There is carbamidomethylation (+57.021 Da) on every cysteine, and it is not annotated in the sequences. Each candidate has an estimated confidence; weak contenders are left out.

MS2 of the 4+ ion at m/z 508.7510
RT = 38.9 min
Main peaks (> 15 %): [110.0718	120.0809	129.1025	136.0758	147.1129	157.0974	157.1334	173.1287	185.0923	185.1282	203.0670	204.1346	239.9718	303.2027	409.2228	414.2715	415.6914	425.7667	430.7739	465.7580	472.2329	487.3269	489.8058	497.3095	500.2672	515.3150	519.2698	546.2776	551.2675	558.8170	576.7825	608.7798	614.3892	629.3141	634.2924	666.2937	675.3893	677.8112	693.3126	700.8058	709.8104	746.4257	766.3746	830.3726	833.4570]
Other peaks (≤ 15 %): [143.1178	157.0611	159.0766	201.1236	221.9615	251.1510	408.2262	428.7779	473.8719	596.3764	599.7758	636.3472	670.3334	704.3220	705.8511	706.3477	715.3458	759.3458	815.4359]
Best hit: KVSVTVSDDGTLHM(+15.99)HFSR
Confidence: 0.90
Competing matches: none found
Mods: oxidation on M14; Formula: C86H138N26O29S; Error: -4.7 ppm; Intensity explained: 47%; Bond coverage: 11 of 17; Protein's organism: Homo sapiens; Stretches of unproven order: K1-V4, G10-T11, F16-R18
Explained peaks: H immonium (110.0718), F immonium (120.0809), y3 (409.2228), b4 (414.2715), y6^2+ (415.6914), y7^2+ (472.2329), a5 (487.3269), b5-H2O (497.3095), b5 (515.3150), y9-CH4SO^2+ (519.2698), y4 (546.2776), y9^2+ (551.2675), y10-CH4SO^2+ (576.7825), b6-H2O (596.3764), y10-H2O^2+ (599.7758), y10^2+ (608.7798), b6 (614.3892), y5-CH4SO (629.3141), y11-CH4SO^2+ (634.2924), y11^2+ (666.2937), y12-CH4SO^2+ (677.8112), y5 (693.3126), y12-H2O^2+ (700.8058), y12^2+ (709.8104), y13^2+ (759.3458), y6-CH4SO (766.3746), y6 (830.3726)

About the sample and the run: The sample is from Homo sapiens. The sample: strain: Jurkat; extract: K-GG peptide immunoprecipitation; method: SILAC triple labelling (light/medium/heavy), basic reversed-phase fractionation; fraction: basic reversed-phase fraction 4. Proteolysis: trypsin. Fragmentation was done with HCD.